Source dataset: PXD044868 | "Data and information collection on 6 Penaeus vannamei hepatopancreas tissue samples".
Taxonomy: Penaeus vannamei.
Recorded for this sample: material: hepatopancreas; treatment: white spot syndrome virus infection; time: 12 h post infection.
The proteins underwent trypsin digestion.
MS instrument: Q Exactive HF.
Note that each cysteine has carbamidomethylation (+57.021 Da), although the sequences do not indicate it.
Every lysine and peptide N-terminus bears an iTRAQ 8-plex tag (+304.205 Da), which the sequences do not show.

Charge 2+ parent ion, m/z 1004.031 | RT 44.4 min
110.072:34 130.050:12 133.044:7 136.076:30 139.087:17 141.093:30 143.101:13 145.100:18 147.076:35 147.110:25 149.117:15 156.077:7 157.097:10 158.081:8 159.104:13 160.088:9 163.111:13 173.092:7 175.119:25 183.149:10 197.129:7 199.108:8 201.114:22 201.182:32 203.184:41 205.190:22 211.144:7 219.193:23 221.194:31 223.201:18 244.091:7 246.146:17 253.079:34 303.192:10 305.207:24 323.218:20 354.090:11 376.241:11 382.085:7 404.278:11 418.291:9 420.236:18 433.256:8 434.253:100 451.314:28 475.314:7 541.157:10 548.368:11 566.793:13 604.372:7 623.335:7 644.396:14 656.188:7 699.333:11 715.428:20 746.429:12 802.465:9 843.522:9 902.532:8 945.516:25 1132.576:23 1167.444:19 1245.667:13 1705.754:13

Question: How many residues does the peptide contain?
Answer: Number of residues: 17.

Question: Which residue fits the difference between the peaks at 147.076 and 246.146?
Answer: Observed difference: 99.070. Matching residue: valine (V). Residue mass: 99.068.

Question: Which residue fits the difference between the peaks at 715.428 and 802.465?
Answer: It works out to 87.037, which fits serine (S) (residue mass 87.032).

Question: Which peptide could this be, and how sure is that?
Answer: EPLASSQDLGSSLTAVQ 99%

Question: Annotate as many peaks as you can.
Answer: b1 434.25 | y1 147.08 | b8 1132.58 | b4 715.43 | y2 246.15 | b3 644.40 | b9 1245.67 | y1-17 130.05 | b5 802.47

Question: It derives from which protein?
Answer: Putative spectrin beta chain, non-erythrocytic 2 isoform X1 (C7M84_022168, A0A423U7J3), residues 2858 to 2874; it is shared, with other genes numbering 1.

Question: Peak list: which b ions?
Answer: b1, b3, b4, b5, b8 and b9.